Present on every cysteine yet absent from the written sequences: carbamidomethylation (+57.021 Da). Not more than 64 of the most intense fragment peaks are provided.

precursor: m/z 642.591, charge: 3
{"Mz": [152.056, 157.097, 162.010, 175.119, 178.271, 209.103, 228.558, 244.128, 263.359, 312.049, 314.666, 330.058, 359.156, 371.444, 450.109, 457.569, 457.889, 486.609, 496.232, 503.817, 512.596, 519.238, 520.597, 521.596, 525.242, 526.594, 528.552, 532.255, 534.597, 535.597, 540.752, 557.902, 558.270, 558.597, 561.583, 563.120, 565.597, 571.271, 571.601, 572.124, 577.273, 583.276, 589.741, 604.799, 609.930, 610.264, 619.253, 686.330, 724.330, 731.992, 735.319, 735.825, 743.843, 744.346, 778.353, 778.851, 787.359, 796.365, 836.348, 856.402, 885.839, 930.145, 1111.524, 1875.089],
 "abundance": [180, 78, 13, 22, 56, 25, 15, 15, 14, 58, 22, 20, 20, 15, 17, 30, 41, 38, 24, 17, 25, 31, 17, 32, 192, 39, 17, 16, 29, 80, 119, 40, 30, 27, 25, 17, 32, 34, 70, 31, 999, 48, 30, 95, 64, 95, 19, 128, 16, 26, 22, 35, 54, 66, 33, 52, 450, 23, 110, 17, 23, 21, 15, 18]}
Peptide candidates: unassigned
Neutral mass: 1924.751 Da

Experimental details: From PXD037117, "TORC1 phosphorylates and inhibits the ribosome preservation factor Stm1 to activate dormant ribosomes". The study covers Saccharomyces cerevisiae and Homo sapiens. Sample details: extract: phosphopeptides (Fe(III)-IMAC enrichment). Note that the instrument was Orbitrap Fusion Lumos.